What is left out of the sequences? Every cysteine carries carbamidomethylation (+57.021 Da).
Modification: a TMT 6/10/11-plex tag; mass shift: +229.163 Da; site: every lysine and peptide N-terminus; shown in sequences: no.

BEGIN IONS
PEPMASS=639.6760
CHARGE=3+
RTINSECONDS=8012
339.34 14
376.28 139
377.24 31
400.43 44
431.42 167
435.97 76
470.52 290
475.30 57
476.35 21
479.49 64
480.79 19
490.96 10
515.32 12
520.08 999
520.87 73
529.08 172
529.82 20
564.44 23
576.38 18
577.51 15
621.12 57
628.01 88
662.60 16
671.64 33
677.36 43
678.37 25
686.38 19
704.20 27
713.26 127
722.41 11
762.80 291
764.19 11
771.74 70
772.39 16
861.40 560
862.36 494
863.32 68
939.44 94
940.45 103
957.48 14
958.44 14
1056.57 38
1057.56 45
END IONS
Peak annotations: 677.36 is y7, 861.40 is y9 +PS, 431.42 is y9++, 1056.57 is b8, 529.08 is b8++, 621.12 is b10++ +PS, 713.26 is b12++ +PS, 475.30 is y5-H2O, 939.44 is b7-H2O, 520.08 is b8-H2O++, 476.35 is y5-H2O isotope
Putative peptide: DLDLLASVPSPSSSGSR, probability 0.90
Mods: only the fixed ones
Molecular formula: C78[13C]4H138N21[15N]O30
Share of listed intensity explained: 52%
Protein: Stromal membrane-associated protein 2 (SMAP2, Q8WU79)
Protein positions: 210-226
Species: Homo sapiens
Order not shown by the fragments: D1-V8, P9-S10, P11-S12, S13-R17

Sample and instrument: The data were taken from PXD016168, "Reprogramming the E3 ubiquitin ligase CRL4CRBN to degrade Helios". The sample analysed here came from Homo sapiens. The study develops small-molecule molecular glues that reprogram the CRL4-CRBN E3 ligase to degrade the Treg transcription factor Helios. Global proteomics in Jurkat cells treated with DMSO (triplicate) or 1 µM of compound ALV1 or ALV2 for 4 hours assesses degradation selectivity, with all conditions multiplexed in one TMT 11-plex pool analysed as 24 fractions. Enzymatic digestion was performed using trypsin. The instrument was Orbitrap Fusion Lumos, and the fragmentation method was CID. Low-resolution MS/MS; allow 0.5 m/z on fragment masses.